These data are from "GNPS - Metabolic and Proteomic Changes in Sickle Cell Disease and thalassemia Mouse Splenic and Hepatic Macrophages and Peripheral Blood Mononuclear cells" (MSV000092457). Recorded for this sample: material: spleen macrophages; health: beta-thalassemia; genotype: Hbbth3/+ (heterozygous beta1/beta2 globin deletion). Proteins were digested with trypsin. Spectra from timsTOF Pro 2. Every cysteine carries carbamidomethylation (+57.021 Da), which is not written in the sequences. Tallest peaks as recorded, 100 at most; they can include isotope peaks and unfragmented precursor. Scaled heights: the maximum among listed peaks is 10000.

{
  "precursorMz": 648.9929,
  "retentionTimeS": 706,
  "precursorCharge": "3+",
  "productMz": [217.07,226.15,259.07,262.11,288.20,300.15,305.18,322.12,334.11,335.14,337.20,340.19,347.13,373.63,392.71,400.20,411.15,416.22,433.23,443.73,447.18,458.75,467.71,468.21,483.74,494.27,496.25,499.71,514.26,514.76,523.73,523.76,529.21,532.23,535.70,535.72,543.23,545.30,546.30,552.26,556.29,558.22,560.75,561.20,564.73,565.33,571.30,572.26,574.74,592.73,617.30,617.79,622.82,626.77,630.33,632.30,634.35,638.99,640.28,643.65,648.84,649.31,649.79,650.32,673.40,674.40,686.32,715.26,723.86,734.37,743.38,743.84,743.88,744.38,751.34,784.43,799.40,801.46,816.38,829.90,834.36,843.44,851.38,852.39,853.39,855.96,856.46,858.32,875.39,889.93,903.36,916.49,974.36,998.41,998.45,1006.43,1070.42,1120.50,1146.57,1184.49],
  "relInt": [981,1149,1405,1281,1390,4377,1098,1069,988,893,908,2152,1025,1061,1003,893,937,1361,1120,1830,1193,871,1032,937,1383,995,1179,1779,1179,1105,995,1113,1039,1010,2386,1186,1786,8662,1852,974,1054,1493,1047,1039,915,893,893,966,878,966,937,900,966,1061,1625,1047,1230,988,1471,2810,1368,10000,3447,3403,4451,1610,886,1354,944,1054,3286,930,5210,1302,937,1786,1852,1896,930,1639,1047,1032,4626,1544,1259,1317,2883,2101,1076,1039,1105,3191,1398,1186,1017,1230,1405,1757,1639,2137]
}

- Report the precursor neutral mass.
  The m/z less the proton mass (1.00728), all multiplied by 3, is 1943.957 Da.

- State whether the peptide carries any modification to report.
  Yep: oxidation on M1.

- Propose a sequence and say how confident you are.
  1. M[Oxidation]SPKPELTEDQKQEIR - almost certain, 99%

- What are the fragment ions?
  217.07 (b2-H2O) | 288.20 (y2) | 335.14 (b6-NH3(2+)) | 337.20 (y5(2+)) | 340.19 (int. PEL) | 392.71 (y6-NH3(2+)) | 400.20 (b7(2+)) | 458.75 (y7(2+)) | 514.26 (y8-H2O(2+)) | 545.30 (y4) | 546.30 (y4 M+1) | 630.33 (y10(2+)) | 673.40 (y5) | 674.40 (y5 M+1) | 686.32 (b6) | 734.37 (y12-H2O(2+)) | 743.38 (y12(2+)) | 743.88 (y12(2+) M+1) | 744.38 (y12(2+) M+2) | 784.43 (y6-NH3) | 799.40 (b7) | 801.46 (y6) | 855.96 (y14(2+)) | 916.49 (y7) | 1146.57 (y9)

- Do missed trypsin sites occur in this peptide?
  1 in total, after K12.

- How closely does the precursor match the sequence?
  Calc. m/z 648.9947, error -2.8 ppm.

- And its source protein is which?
  Centrin-2 (Cetn2, Q9R1K9), residues 19 to 34.

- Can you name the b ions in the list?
  b6 and b7.